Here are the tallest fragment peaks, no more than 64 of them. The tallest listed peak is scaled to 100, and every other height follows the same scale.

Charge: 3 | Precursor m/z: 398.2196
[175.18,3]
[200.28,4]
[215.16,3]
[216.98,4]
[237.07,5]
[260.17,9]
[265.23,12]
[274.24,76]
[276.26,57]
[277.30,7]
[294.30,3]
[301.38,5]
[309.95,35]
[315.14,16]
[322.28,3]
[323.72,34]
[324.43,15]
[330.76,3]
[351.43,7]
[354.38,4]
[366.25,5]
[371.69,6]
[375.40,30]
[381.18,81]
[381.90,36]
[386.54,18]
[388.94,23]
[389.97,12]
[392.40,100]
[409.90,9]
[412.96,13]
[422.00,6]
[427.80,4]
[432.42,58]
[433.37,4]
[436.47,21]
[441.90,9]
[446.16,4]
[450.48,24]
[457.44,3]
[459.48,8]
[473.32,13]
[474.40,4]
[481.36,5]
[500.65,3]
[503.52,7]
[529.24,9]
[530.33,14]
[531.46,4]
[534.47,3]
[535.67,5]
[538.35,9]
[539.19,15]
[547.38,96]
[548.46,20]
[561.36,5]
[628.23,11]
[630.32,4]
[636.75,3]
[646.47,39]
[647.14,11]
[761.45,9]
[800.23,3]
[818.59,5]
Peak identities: 175.18 y1; 276.26 y2; 375.40 y3; 432.42 y4; 422.00 y8(2+); 761.45 b7; 381.18 b7(2+); 818.59 b8; 409.90 b8(2+); 459.48 b9(2+); 412.96 y8-18(2+); 538.35 y10-18(2+); 450.48 b9-18(2+); 265.23 b5-18(2+) or y5-18(2+); 274.24 y5(2+) or b5(2+); 323.72 y6(2+) or b6(2+); 530.33 y5-17 or b5-17; 646.47 y6 or b6; 392.40 precursor-18(3+); 433.37 y4 iso1
Proposed sequence: VNHPVVDGVTR (99%)
Modifications: none | Calculated mass: 1191.6360 Da | Precursor error: +0.8 ppm | Backbone bonds with an ion: 5 of 10 | Residues the ladder does not order: V1-H3, P4-D7

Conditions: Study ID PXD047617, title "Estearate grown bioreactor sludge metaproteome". Recorded for this sample: organism: bioreactor sludge metagenome; material: anaerobic bioreactor sludge; extract: SDS-PAGE gel fraction, trypsin digest; method: nanoLC-MS/MS, LTQ-Orbitrap. The peptides result from digestion with trypsin. Tandem mass spectra were obtained by CID. Fragments were measured at unit resolution, so match them within 0.5 m/z.